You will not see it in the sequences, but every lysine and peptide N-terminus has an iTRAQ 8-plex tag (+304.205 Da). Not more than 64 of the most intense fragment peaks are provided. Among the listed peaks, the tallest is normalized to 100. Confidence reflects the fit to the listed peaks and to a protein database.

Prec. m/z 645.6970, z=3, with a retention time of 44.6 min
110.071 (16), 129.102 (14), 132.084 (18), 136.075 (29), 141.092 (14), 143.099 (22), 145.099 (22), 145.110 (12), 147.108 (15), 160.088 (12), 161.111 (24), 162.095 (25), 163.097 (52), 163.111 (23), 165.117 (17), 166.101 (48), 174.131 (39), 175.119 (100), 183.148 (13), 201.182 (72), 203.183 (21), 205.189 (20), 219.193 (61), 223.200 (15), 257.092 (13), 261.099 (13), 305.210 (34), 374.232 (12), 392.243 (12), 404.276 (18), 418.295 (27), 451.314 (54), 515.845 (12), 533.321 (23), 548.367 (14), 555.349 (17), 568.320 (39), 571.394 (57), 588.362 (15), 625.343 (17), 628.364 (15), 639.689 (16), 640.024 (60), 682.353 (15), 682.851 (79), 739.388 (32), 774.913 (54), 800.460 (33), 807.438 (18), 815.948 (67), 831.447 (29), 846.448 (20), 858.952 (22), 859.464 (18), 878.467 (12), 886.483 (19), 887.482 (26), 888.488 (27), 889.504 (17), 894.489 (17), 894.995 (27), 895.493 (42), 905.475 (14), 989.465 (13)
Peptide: KNFDNDIALVR + a sodium ion in place of a proton (+21.982 Da) (site open) - 90%
Protein match: Complement C1s subcomponent (C1S, Q0VCX1) | Taxon: Bos taurus
Matched peaks:
175.119,y1+
305.210,tag ion
568.320,b4++
571.394,y5+
625.343,b5++
639.689,p-H2O+++
640.024,p-NH3+++
682.851,b6++
739.388,b7++
774.913,b8++
800.460,y7+
831.447,b9++

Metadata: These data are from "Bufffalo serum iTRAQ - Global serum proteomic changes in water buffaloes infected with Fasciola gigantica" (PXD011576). The sample comes from Bos taurus. Sample details: material: serum; extract: abundant protein depletion (ProteoMiner), tryptic peptides. Protease used: trypsin. Acquired on LTQ Orbitrap with HCD.